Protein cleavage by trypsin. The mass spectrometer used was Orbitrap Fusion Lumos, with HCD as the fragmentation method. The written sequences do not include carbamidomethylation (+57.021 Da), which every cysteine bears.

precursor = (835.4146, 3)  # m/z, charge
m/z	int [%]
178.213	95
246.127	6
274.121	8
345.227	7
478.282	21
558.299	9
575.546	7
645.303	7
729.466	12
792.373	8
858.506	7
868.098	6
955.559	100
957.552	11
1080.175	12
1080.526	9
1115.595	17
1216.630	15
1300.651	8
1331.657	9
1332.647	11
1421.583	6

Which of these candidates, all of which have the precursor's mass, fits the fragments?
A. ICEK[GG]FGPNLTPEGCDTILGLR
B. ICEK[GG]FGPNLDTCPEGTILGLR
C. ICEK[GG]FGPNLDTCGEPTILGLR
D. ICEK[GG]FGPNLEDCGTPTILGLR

B: ICEK[GG]FGPNLDTCPEGTILGLR.

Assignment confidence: near certain, 99%
Peak labels: 345.227 y3 | 729.466 y7 | 858.506 y8 | 955.559 y9 | 478.282 y9^2+ | 1115.595 y10 | 558.299 y10^2+ | 1216.630 y11 | 1331.657 y12 | 274.121 b2 | 645.303 b4 | 792.373 b5 | 1080.526 b18^2+ | 246.127 a2